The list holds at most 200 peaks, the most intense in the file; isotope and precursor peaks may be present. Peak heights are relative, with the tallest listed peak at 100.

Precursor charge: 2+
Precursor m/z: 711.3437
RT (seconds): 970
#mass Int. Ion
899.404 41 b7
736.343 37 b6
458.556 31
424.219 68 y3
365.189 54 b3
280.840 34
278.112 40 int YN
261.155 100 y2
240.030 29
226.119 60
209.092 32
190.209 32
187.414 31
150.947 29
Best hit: INHNQEYVYNK (confident, 99%)
Modifications: none; Chemical formula: C63H92N18O20; Calculated mass: 1420.6735 Da; Intensity explained: 55%; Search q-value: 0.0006

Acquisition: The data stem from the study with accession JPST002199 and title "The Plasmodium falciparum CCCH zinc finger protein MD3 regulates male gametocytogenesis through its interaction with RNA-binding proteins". The study asks how the CCCH zinc finger protein MD3 controls male gametocyte development in Plasmodium falciparum. Proximity labelling (BioID) of MD3 in gametocytes, followed by mass spectrometry of the biotinylated proteins, was used to map its interaction network. Experimental condition: organism: Plasmodium falciparum. Enzyme: trypsin. Spectra were acquired by HCD fragmentation.